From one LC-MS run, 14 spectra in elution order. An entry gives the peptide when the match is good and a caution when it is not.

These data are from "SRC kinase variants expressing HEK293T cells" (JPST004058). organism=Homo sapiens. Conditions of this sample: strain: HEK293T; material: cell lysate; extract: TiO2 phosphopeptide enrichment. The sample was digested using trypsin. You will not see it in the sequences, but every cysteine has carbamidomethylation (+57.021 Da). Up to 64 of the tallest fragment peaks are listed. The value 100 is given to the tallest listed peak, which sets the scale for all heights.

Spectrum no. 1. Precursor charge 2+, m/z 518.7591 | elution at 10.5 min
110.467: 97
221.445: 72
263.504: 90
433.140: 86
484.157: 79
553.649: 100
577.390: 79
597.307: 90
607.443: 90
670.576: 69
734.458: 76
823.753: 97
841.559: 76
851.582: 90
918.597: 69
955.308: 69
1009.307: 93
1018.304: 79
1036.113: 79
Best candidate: no peptide assigned

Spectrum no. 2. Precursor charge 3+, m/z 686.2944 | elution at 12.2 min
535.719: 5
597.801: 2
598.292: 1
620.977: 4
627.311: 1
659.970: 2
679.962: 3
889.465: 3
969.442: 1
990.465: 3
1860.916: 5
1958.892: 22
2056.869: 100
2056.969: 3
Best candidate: HASSS(ph)PES(ph)PKPAPAPGSHR
ID confidence: outside chance, 15%
Close rivals: HASSS(ph)PESPKPAPAPGS(ph)HR - outside chance, 10%; HASSSPES(ph)PKPAPAPGS(ph)HR - outside chance, 10%; HAS(ph)SSPES(ph)PKPAPAPGSHR - outside chance, 5%
Assigned peaks (best match): [(535.719, "b10-H3PO4 2+"), (889.465, "y9"), (2056.869, "parent")]

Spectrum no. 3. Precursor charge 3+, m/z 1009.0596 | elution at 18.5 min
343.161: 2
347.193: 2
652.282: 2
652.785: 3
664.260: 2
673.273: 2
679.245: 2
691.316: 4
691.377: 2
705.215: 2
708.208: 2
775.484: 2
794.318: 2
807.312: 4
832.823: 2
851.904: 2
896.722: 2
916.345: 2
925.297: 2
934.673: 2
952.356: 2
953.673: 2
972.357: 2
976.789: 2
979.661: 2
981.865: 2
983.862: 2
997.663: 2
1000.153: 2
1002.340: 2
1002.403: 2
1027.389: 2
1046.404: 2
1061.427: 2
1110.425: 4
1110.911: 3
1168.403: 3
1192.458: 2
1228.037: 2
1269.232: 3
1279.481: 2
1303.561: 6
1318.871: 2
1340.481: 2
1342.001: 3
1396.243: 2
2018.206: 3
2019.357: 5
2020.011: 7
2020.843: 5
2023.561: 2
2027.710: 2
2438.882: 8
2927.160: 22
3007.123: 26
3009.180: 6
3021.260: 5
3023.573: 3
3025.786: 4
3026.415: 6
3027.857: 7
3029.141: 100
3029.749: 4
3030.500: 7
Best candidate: LGGDEDGYEEEEDENSRQS(ph)DNTEAEK
ID confidence: uncertain, 50%
Close rivals: LGGDEDGYEEEEDENS(ph)RQSDNTEAEK - outside chance, 35%
Assigned peaks (best match): [(343.161, "b4"), (347.193, "y3"), (664.260, "y11-NH3 2+"), (691.316, "y6"), (794.318, "y13 2+"), (807.312, "b8"), (916.345, "y15 2+"), (972.357, "y16-NH3 2+"), (1061.427, "b19-H3PO4 2+"), (1342.001, "y22 2+"), (2438.882, "y20")]

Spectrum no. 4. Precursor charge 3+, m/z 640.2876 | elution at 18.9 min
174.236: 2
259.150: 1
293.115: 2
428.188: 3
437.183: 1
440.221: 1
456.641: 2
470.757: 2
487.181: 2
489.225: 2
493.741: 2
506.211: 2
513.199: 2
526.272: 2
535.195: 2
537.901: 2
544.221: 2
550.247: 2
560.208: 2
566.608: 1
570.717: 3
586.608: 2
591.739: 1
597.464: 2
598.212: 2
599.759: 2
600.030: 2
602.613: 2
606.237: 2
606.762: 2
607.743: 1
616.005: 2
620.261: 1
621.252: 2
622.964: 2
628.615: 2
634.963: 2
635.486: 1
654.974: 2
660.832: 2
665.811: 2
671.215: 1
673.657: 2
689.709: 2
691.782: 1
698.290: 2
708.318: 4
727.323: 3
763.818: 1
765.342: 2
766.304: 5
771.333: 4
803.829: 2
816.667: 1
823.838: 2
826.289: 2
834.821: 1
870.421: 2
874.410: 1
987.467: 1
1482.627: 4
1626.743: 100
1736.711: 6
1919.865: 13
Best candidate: YEPNPHY(ph)HENAVIQK
ID confidence: probable, 90%
Molecular formula: C83H120N23O28P
Matched intensity: 48%
Assigned peaks: [(293.115, "b2"), (487.181, "b4-NH3"), (708.318, "y11 2+"), (765.342, "y12 2+"), (766.304, "b12 2+"), (1626.743, "y13")]

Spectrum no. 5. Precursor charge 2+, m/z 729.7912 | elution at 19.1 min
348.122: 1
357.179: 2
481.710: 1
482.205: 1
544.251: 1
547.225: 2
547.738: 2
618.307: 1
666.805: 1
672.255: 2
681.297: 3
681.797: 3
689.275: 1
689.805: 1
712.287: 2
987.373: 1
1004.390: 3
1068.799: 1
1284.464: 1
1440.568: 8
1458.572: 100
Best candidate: YSDMSSVY(ph)RDR
ID confidence: probable, 90%
Molecular formula: C57H88N17O24PS
Matched intensity: 79%
Assigned peaks: [(348.122, "b3-H2O"), (481.710, "y7 2+"), (547.225, "y8 2+"), (672.255, "y4-NH3"), (689.275, "y4"), (1284.464, "b10"), (1458.572, "parent")]

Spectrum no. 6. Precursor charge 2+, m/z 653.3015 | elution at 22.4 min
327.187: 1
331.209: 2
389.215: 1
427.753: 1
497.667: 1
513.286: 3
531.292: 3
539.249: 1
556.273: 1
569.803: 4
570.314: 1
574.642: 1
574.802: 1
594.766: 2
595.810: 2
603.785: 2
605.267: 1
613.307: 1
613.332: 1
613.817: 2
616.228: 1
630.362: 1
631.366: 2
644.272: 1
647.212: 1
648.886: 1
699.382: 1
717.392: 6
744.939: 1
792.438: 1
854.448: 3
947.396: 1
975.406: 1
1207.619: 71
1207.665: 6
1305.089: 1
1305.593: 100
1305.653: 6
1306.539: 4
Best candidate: S(ph)GGGLHSVAEGVR
ID confidence: probable, 90%
Molecular formula: C50H85N18O21P
Matched intensity: 51%
Assigned peaks: [(331.209, "y3"), (513.286, "y5-H2O"), (531.292, "y5"), (569.803, "y12 2+"), (613.332, "y6-NH3"), (630.362, "y6"), (699.382, "y7-H2O"), (717.392, "y7"), (854.448, "y8"), (947.396, "a10"), (975.406, "b10"), (1305.593, "parent")]

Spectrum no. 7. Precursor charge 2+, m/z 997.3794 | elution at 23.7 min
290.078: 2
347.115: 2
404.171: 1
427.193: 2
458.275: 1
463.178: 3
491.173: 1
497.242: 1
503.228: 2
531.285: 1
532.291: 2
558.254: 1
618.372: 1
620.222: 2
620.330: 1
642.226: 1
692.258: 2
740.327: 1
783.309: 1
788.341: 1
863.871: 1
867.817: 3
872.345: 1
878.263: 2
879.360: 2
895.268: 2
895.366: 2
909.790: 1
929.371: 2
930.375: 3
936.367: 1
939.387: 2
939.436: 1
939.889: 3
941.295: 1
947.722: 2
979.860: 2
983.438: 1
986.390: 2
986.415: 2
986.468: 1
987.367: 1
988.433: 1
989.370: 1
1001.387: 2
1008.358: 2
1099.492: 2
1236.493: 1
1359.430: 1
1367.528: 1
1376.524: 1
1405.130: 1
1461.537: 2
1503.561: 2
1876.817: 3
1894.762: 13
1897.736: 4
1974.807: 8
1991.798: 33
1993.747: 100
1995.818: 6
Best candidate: CVACECDLGGSSS(ph)GAEVR
ID confidence: outside chance, 30%
Close rivals: CVACECDLGGS(ph)SSGAEVR - outside chance, 30%; CVACECDLGGSS(ph)SGAEVR - outside chance, 25%
Assigned peaks (best match): [(463.178, "a4"), (491.173, "b4"), (531.285, "y5"), (620.222, "b5"), (783.309, "y15-H3PO4 2+"), (867.817, "y16 2+"), (872.345, "y8"), (895.268, "b7"), (929.371, "y9"), (986.390, "y10"), (1008.358, "b8"), (1099.492, "y11"), (1503.561, "y14"), (1993.747, "parent")]

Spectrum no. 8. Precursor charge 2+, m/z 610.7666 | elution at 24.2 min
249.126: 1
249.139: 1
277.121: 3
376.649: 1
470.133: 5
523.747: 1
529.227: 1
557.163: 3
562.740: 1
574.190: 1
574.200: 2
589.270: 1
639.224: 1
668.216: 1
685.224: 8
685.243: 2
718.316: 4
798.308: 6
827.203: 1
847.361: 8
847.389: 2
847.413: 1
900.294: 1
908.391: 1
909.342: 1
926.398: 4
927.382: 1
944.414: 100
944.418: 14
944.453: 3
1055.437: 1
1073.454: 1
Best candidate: FEPEY(ph)SQIK
ID confidence: secure, 99%
Molecular formula: C53H78N11O20P
Matched intensity: 79%
Assigned peaks: [(249.126, "a2"), (277.121, "b2"), (470.133, "int(PEY(ph))"), (557.163, "int(PEY(ph)S)"), (685.224, "int(PEY(ph)SQ)"), (718.316, "y5"), (798.308, "int(PEY(ph)SQI)"), (847.361, "y6"), (926.398, "y7-H2O"), (927.382, "y7-NH3"), (944.414, "y7"), (1055.437, "y8-H2O"), (1073.454, "y8")]

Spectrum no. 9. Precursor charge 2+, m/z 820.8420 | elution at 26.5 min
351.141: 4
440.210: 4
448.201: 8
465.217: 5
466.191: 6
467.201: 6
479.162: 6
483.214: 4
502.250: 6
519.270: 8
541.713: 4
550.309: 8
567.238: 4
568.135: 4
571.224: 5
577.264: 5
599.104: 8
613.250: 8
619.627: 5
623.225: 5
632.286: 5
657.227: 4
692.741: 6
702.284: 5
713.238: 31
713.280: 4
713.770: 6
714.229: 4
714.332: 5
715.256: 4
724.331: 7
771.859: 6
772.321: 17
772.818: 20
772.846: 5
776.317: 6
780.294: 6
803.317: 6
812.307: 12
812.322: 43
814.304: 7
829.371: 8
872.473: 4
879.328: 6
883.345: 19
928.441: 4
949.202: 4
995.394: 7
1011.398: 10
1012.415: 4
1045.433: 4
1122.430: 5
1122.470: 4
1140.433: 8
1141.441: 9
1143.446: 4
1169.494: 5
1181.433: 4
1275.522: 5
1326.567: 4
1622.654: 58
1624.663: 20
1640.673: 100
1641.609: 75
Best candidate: QADSVEQAVYY(ph)CK
ID confidence: uncertain, 50%
Close rivals: QADSVEQAVY(ph)YCK - uncertain, 45%
Assigned peaks (best match): [(613.250, "b6-NH3"), (713.238, "y4"), (812.307, "y5"), (812.322, "parent-NH3 2+"), (829.371, "b8"), (883.345, "y6"), (928.441, "b9"), (1011.398, "y7"), (1122.430, "y8-H2O"), (1640.673, "parent")]

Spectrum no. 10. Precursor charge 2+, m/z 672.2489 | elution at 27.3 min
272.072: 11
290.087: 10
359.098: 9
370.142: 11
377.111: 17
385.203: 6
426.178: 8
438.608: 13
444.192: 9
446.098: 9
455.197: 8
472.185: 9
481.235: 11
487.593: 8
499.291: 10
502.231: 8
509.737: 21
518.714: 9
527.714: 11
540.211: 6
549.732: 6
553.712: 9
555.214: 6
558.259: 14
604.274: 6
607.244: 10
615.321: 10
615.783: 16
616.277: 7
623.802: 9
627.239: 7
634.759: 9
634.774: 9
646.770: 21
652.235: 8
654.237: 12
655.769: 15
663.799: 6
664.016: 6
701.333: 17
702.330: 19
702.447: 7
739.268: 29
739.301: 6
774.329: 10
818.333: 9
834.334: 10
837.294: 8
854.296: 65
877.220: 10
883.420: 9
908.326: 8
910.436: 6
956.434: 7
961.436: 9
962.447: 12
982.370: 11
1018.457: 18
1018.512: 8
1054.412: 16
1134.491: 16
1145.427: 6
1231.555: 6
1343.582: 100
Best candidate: ECSLDSDY(ph)FK
ID confidence: secure, 99%
Molecular formula: C54H79N12O24PS
Matched intensity: 24%
Assigned peaks: [(272.072, "b2-H2O"), (359.098, "b3-H2O"), (370.142, "y5 2+"), (377.111, "b3"), (446.098, "int(SDY(ph))"), (472.185, "b4-H2O"), (527.714, "y8 2+"), (652.235, "y4"), (739.268, "y5"), (854.296, "y6"), (1054.412, "y8")]

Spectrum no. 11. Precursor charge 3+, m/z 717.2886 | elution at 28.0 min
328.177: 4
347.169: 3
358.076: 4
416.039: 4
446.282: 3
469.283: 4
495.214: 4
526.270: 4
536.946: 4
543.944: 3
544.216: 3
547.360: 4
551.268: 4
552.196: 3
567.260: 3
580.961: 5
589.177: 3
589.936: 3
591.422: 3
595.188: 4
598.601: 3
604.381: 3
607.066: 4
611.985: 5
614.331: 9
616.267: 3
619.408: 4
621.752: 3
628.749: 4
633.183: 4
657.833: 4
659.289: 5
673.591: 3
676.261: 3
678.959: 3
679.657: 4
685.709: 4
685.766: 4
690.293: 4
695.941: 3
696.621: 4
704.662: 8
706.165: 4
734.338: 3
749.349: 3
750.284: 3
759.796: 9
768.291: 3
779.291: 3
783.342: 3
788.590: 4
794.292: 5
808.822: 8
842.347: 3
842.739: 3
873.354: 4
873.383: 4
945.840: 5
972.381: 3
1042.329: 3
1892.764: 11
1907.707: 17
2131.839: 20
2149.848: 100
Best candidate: QEFEVM(ox)EDHAGTY(ph)GLGDR
ID confidence: probable, 85%
Molecular formula: C87H129N24O36PS
Matched intensity: 11%
Assigned peaks: [(347.169, "y3"), (495.214, "y9 2+"), (616.267, "b5-NH3"), (685.766, "y12 2+"), (750.284, "y13-H2O 2+"), (808.822, "y14 2+"), (873.354, "y15 2+"), (972.381, "y9-NH3"), (1892.764, "y16")]

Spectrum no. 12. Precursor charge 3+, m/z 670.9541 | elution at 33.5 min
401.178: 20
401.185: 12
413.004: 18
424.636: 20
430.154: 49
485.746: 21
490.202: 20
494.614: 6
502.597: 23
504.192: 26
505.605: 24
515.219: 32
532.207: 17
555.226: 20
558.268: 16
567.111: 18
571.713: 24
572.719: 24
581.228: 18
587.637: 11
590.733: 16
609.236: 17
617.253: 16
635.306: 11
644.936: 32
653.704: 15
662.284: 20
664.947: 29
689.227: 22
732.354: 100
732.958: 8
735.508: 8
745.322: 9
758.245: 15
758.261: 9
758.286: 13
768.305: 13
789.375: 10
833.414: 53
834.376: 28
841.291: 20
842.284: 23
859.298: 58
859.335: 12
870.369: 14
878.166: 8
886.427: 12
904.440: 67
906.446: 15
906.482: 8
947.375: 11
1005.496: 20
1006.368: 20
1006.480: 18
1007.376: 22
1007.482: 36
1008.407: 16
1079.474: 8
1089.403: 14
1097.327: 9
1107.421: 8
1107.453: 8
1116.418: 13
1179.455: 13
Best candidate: REDGGY(ph)TFTATPEDFPK
ID confidence: secure, 99%
Molecular formula: C86H124N21O33P
Matched intensity: 44%
Assigned peaks: [(401.178, "b3"), (430.154, "b7 2+"), (515.219, "b5"), (635.306, "y5"), (664.947, "parent-H2O 3+"), (732.354, "y6"), (758.245, "b6"), (833.414, "y7"), (841.291, "b7-H2O"), (842.284, "b7-NH3"), (859.298, "b7"), (886.427, "y8-H2O"), (904.440, "y8"), (1005.496, "y9"), (1006.368, "b8"), (1007.376, "b8 isotope"), (1089.403, "b9-H2O"), (1107.421, "b9")]

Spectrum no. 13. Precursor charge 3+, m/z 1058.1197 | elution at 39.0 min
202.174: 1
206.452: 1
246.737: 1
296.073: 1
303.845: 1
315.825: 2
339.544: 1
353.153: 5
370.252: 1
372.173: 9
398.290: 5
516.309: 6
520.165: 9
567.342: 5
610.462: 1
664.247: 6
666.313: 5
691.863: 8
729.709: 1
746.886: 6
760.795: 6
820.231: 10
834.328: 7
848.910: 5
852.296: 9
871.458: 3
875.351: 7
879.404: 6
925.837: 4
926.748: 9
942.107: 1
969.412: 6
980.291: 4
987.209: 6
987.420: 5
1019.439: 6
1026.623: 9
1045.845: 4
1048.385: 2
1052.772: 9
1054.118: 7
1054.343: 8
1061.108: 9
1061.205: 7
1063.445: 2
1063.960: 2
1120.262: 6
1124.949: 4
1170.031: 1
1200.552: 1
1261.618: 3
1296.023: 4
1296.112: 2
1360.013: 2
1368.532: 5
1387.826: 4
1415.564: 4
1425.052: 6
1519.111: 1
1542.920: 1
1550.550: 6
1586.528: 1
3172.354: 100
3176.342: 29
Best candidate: unidentified

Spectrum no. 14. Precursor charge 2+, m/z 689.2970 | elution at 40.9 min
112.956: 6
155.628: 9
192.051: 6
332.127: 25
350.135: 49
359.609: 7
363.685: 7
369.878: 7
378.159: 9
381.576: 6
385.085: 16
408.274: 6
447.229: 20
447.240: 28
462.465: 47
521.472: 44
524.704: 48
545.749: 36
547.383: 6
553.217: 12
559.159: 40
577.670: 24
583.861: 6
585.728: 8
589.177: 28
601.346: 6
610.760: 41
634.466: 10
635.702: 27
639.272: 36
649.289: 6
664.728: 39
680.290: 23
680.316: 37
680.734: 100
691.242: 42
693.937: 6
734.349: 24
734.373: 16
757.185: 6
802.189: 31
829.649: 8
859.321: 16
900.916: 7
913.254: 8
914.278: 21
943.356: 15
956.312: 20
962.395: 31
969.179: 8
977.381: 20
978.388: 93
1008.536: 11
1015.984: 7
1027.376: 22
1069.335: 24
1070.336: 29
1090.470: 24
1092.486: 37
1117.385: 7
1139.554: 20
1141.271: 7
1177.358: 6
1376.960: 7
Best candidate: TGELY(ph)TWGWGK
ID confidence: probable, 90%
Molecular formula: C62H85N14O20P
Matched intensity: 11%
Assigned peaks: [(447.240, "y4"), (545.749, "y8 2+"), (680.290, "parent-H2O 2+"), (734.373, "y6"), (977.381, "y7"), (1090.470, "y8")]